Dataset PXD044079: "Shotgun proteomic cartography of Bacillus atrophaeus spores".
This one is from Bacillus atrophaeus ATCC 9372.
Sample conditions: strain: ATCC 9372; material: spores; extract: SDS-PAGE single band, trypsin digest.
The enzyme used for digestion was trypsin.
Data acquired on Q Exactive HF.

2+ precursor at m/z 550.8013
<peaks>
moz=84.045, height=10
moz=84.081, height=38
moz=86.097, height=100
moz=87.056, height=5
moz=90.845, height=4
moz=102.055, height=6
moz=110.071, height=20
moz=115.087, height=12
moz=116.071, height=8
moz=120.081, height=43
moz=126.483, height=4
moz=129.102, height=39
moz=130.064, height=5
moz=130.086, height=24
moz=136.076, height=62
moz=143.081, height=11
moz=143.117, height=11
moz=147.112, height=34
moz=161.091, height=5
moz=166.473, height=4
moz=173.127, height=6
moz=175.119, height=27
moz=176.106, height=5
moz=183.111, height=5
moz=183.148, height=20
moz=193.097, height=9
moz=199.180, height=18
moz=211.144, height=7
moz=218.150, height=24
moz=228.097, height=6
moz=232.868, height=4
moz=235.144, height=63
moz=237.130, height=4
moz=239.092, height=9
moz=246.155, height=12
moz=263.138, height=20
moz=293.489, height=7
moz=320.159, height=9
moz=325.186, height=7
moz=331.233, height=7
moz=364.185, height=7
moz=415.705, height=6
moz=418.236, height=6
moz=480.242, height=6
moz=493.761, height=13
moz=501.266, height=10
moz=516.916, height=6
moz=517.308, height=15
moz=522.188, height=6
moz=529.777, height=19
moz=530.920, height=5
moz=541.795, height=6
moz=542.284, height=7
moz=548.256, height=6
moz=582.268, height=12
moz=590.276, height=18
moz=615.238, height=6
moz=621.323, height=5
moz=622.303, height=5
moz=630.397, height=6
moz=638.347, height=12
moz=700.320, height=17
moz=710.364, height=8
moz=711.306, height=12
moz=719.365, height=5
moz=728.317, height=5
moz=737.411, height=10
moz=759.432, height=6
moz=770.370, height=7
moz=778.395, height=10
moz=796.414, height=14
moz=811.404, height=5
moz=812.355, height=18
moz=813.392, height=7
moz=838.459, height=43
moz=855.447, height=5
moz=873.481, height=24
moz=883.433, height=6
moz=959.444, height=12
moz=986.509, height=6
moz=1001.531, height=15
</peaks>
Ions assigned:
* 147.11 = y1
* 218.15 = y2
* 331.23 = y3
* 638.35 = y6
* 737.41 = y7
* 838.46 = y8
* 1001.53 = y9
* 501.27 = y9^2+
* 263.14 = b2
* 364.19 = b3
* 770.37 = b7
* 129.10 = y1-H2O
* 130.09 = y1-NH3
* 621.32 = y6-NH3
* 235.14 = a2
* 541.80 = p-H2O^2+
* 542.28 = p-NH3^2+
* 84.08 = imm. K-NH3
* 86.10 = imm. L/I
* 136.08 = imm. Y
Interpretation: VYTVGDIIAK plus a sodium ion in place of a proton (+21.982 Da), site not determined (very likely, 90%)
From protein: Pyruvate kinase (BATR1942_12375, A0ABM5M011) | Species: Bacillus atrophaeus